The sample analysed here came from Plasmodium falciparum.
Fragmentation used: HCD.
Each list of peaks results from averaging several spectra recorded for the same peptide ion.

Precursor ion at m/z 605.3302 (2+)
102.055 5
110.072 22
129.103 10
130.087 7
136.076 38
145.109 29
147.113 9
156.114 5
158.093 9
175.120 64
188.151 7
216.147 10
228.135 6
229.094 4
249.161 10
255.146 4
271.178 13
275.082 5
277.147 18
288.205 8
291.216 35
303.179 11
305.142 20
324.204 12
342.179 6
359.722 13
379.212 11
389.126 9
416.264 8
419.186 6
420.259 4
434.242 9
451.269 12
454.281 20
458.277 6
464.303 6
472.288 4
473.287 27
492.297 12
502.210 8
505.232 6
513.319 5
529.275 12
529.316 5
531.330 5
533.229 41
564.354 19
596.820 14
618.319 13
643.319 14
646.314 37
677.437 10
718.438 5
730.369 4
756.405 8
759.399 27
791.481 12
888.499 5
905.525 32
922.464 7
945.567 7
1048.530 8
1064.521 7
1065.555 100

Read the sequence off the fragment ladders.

Precursor m/z 605.3302, charge 2+, neutral mass 1208.646 Da.

y fragments, read from the C-terminus, starting with one water and one proton (19.018):
y1 175.120: +156.102 = R
y2 288.205: +113.085 = L/I
y3 451.269: +163.064 = Y
y4 564.354: +113.085 = L/I
y5 677.437: +113.083 = L/I
y6 791.481: +114.044 = N
y7 905.525: +114.044 = N
Remaining mass between the last y ion and MH+: 304.13 = a gap (could be C + G, after taking off the terminal +144.10, in either order)

For the b series, read from the N-terminus and start from a proton (1.007):
b? 305.142: +304.135 = a gap (could be C + G, after taking off the terminal +144.10, in either order)
b? 419.186: +114.044 = N
b? 533.229: +114.043 = N
b? 646.314: +113.085 = L/I
b? 759.399: +113.085 = L/I
b? 922.464: +163.065 = Y
Between the last b ion and the whole peptide (MH+ - H2O): 269.18 = a gap (could be L/I + R, in either order)

Result: [gap 304.135]NNLLYLR, incomplete where a mass is shown. I and L are not distinguished.

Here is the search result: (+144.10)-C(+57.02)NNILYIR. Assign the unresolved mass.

The gap of 304.135 is (+144.10)-C(+57.02), calculated 304.133.
The whole peptide comes to 1208.646 Da, against 1208.646 measured.

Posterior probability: 0.99
Peak identities: y1+ +R 175.12, y2+ +I 288.21, y3+ +Y 451.27, y4+ +L 564.35, y5+ +I 677.44, y6+ +N 791.48, y7+ +N 905.53, b1+ +(+144.10)-C(+57.02) 305.14, b2+ +N 419.19, b3+ +N 533.23, b4+ +I 646.31, b5+ +L 759.40, b6+ +Y 922.46, y1-NH3+ 158.09, y2-NH3+ 271.18, y3-NH3+ 434.24, y7-NH3+ 888.50, a1+ 277.15, a3+ 505.23, a4+ 618.32, prec-NH3++ 596.82, int NI 228.14, int NN 229.09, int NNI 342.18, imm. Y 136.08, cleaved tag 145.11